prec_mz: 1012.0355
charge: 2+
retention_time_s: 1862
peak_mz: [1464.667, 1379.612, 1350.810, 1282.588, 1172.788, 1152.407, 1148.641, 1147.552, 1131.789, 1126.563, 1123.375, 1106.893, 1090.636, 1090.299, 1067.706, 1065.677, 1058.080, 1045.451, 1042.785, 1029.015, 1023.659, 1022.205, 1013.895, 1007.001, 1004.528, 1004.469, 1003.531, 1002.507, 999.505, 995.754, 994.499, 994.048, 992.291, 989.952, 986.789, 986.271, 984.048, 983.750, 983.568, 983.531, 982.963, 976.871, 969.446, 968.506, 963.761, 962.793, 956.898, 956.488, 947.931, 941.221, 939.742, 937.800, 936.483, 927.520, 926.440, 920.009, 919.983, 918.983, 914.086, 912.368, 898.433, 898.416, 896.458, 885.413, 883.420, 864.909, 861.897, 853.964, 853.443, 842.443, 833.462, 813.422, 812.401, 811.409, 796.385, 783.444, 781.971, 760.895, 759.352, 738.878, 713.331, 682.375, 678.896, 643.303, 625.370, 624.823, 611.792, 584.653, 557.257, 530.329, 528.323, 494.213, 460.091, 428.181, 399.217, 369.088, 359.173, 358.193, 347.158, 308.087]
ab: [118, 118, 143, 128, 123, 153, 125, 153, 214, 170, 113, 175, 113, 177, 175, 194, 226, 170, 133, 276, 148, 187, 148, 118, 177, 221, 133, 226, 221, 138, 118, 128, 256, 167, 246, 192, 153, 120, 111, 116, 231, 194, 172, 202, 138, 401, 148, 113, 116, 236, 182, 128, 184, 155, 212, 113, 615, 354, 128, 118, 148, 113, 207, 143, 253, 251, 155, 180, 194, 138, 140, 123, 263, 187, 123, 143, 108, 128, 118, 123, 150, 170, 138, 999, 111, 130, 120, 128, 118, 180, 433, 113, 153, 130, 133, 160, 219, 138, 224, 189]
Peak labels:
mz,ion
643.303,y7+
811.409,y9+ +PA
898.433,y10+ +S
853.443,y18++
528.323,b5+
625.370,b6+ +P
927.520,b9+ +KSS
833.462,b17++
918.983,b19++ +GN
428.181,y5-NH3+
682.375,b14-NH3++
1003.531,precursor-NH3++
Proposed sequence: LGFPLPKSSPTSPAPTSGNPA
Assignment confidence: probable, 90%
Not ruled out: none in contention
Mods: none
Formula: C91H143N23O29
Share of listed intensity explained: 17%
Backbone bonds with an ion: 9 of 20
Source protein: G patch domain-containing protein 2 (Gpatch2, Q7TQC7)
Residues: 507-527
Species: Mus musculus

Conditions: Biological source: Mus musculus. Sample conditions: material: kidney; extract: endogenous peptide extract. The analysis was done without digesting the sample with a protease. The peptides were measured on timsTOF HT.